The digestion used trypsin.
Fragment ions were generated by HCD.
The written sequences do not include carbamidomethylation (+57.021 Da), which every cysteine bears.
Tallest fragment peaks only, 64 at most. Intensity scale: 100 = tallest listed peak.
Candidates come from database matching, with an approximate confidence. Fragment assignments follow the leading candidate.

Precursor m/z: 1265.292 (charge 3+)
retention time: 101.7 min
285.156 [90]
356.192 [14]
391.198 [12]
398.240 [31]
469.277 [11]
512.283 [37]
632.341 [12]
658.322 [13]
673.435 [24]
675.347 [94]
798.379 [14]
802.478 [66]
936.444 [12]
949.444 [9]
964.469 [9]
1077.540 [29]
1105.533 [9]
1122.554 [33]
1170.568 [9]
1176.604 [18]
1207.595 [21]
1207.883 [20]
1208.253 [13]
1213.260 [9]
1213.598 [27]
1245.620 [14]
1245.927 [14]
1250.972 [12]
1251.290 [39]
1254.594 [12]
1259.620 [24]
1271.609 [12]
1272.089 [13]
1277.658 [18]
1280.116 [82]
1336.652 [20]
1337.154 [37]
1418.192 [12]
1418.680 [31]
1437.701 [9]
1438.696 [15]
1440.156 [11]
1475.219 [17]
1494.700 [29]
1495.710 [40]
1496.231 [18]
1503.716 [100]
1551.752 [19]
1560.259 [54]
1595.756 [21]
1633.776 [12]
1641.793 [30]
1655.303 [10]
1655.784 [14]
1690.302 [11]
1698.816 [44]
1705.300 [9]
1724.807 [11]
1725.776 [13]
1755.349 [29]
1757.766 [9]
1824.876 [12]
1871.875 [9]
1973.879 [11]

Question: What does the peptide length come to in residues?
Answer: 31 residues.

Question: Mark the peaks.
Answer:
m/z 673.435: y6
m/z 802.478: y7 +E
m/z 1077.540: y9 +CD
m/z 1176.604: y10 +V
m/z 1277.658: y11 +T
m/z 1437.701: y12 +C
m/z 1494.700: y13 +G
m/z 1595.756: y14 +T
m/z 798.379: y14 2+
m/z 1724.807: y15 +E
m/z 1871.875: y16 +F
m/z 936.444: y16 2+
m/z 1280.116: y21 2+
m/z 1336.652: y22 2+ +I
m/z 1418.192: y23 2+ +Y
m/z 1475.219: y24 2+ +N
m/z 1503.716: y25 2+ +G
m/z 1560.259: y26 2+ +L
m/z 1641.793: y27 2+ +Y
m/z 1698.816: y28 2+ +N
m/z 1755.349: y29 2+ +L
m/z 1213.260: y30 3+ +Q
m/z 285.156: b2 +(+43.01)-LQ
m/z 398.240: b3 +L
m/z 512.283: b4 +N
m/z 675.347: b5 +Y
m/z 1122.554: b9
m/z 1271.609: y21-NH3 2+
m/z 1551.752: y26-NH3 2+
m/z 1690.302: y28-NH3 2+
m/z 658.322: b5-NH3
m/z 1105.533: b9-NH3
m/z 1170.568: b19-NH3 2+
m/z 1259.620: precursor-NH3 3+
m/z 356.192: internal QLN
m/z 391.198: internal LNY
m/z 1213.598: y30 3+ 13C
m/z 1337.154: y22 2+ 13C
m/z 1438.696: y12 13C
m/z 1495.710: y13 13C

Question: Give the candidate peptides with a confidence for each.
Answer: (+43.01)-LQLNYLGNYIPRFWTFETGCTVCDEGLRSLK, probability 99%